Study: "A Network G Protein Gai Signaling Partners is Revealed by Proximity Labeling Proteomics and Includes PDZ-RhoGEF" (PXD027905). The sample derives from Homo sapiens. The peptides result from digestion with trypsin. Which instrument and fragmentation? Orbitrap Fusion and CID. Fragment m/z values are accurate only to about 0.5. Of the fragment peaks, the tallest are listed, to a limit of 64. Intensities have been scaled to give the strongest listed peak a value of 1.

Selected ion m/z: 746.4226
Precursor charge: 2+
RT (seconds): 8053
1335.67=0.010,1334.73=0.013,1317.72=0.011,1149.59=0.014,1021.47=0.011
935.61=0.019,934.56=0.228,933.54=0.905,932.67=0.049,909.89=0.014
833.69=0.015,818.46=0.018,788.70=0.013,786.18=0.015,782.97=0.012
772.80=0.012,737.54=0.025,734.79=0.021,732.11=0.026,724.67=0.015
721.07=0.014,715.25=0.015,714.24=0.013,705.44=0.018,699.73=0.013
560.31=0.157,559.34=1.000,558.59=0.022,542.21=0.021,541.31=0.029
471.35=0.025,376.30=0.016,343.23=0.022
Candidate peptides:
1. [+229.1629]-LQSFLDPSVTR: 0.99
Elemental formula: C64[13C]4H111N16[15N]O20; Error: +0.7 ppm; Matched intensity: 86%; Bonds covered: 6 of 10; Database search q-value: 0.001; Order taken from the database: L5-D6, P7-T10
Peak labels: y(5) = 559.34 | y(8) = 934.56 | b(1) = 343.23 | b(2) = 471.35 | b(4) = 705.44 | b(6) = 933.54 | b(10) = 1317.72 | precursor-H2O 2+ = 737.54 | y(5) M+1 = 560.31 | y(8) M+1 = 935.61